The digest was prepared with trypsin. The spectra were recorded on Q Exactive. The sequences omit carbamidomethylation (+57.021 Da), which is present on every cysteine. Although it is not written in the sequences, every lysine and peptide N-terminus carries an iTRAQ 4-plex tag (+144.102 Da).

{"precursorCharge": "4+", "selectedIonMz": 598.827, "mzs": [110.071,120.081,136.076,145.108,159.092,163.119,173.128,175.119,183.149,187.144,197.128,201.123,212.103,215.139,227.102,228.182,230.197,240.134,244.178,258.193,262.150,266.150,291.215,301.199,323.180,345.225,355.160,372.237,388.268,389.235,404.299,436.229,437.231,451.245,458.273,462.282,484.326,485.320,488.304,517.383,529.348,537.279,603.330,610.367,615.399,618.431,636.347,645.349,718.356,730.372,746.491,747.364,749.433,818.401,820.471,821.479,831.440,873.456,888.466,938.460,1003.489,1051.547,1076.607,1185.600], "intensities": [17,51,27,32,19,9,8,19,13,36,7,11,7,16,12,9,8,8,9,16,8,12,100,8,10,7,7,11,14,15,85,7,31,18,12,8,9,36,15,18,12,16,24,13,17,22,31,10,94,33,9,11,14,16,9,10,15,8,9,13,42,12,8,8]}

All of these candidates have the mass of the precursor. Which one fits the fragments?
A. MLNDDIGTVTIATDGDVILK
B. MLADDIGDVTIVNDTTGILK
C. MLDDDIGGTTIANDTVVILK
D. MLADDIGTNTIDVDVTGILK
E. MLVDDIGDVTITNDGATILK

The answer is E.

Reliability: 99%
Fragment annotation:
mz,ion
145.108,whole tag
291.215,y1
389.235,b2
404.299,y2
488.304,b3
517.383,y3
603.330,b4
618.431,y4
718.356,b5
746.491,y6
831.440,b6
888.466,b7
1003.489,b8
1076.607,y9
1185.600,b10-H2O